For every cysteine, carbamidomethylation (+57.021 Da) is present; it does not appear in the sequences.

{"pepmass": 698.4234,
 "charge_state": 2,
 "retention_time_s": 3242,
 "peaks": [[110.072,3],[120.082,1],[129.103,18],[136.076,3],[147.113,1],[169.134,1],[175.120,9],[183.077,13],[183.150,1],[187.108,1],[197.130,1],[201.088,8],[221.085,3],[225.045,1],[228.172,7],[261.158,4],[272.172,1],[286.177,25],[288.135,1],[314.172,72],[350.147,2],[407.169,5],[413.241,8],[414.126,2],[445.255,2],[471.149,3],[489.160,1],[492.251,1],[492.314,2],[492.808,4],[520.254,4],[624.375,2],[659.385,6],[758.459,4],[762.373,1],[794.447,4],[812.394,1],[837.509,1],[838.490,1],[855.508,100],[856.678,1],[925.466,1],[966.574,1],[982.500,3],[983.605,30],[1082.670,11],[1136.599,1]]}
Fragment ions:
ion	m/z
y8	855.508
b3	314.172
y9	983.605
a3	286.177
b2-H2O	183.077
y10	1082.670
y1	175.120
b4	413.241
b2	201.088
internal VK	228.172
y6	659.385
y7	758.459
internal PVTINV	624.375
y4	445.255
y9-NH3	966.574
internal PV-CO	169.134
internal PV	197.130
Peptide call: [Acetyl]-SALVKPVTINVGR (99%)
Mods: acetylation on the N-terminus; Calculated mass: 1394.8245 Da; Bond coverage: 8 of 12; From protein: Probable ATP-dependent RNA helicase DDX41 (DDX41, Q9UJV9); Protein positions: 388-400; Precursor neutral mass: 1394.832 Da

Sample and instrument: This sample is of Homo sapiens origin. The sample was digested using trypsin. Fragmentation used: HCD.